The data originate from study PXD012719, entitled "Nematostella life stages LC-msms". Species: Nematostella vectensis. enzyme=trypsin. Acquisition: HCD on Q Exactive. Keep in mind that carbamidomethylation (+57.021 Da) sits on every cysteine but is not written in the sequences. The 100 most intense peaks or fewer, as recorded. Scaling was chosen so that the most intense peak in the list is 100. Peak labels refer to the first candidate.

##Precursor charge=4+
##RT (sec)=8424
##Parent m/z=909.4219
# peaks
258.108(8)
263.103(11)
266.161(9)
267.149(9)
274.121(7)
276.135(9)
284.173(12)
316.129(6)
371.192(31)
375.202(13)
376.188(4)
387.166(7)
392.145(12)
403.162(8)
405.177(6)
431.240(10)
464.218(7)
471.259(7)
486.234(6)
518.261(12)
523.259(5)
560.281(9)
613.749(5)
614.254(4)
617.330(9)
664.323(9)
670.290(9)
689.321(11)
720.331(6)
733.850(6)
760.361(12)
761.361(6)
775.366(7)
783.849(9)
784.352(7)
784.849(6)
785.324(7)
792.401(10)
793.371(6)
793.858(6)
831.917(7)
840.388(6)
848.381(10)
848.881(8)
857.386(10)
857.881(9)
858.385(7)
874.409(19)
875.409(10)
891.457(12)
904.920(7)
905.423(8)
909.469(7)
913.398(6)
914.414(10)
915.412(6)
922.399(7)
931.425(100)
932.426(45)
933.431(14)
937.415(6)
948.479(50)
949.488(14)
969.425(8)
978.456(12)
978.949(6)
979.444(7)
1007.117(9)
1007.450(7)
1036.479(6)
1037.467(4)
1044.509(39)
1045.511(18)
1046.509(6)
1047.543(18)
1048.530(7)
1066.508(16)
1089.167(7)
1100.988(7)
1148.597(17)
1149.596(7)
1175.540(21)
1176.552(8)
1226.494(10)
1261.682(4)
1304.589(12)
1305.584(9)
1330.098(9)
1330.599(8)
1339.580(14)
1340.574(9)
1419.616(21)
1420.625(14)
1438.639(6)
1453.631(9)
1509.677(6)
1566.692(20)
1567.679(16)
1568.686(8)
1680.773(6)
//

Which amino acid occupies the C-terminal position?
Lysine (K)

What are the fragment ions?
[(258.108, "int EQ"), (263.103, "int FD"), (266.161, "y2-H2O"), (267.149, "y2-NH3"), (274.121, "int IC"), (276.135, "int QF"), (284.173, "y2"), (316.129, "int WE"), (371.192, "b3"), (375.202, "int QFV"), (376.188, "int IFD"), (387.166, "int EQF-H2O"), (392.145, "int FDE"), (403.162, "int SWE"), (405.177, "int EQF"), (431.240, "y3"), (518.261, "b4"), (560.281, "y4"), (617.330, "b5"), (689.321, "y5"), (760.361, "y6"), (761.361, "y6 isotope"), (783.849, "y13 2+"), (784.352, "y13 2+ isotope"), (784.849, "y13 2+ 2nd isotope"), (840.388, "y14 2+"), (857.386, "y7-NH3"), (858.385, "y7-NH3 isotope"), (874.409, "y7"), (875.409, "y7 isotope"), (904.920, "y15 2+"), (905.423, "y15 2+ isotope"), (914.414, "y8-NH3"), (915.412, "y8-NH3 isotope"), (931.425, "y8"), (932.426, "y8 isotope"), (933.431, "y8 2nd isotope"), (978.456, "b16 2+"), (978.949, "b16 2+ isotope"), (979.444, "b16 2+ 2nd isotope"), (1044.509, "y9"), (1045.511, "y9 isotope"), (1046.509, "y9 2nd isotope"), (1175.540, "y10"), (1176.552, "y10 isotope"), (1304.589, "y11"), (1305.584, "y11 isotope"), (1419.616, "y12"), (1420.625, "y12 isotope"), (1509.677, "y25 2+"), (1566.692, "y13")]

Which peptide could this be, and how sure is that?
* IEQFVICSPHDNISWEIFDEMIGNAEEFHK	0.99
Apparently also in the isolation window: FFDNDISKVPTMALTVGVQTVMDAK (3+, m/z 909.80): y4 464.218, y8 891.457, y9 948.479, y10 1047.543, y11 1148.597, y12 1261.682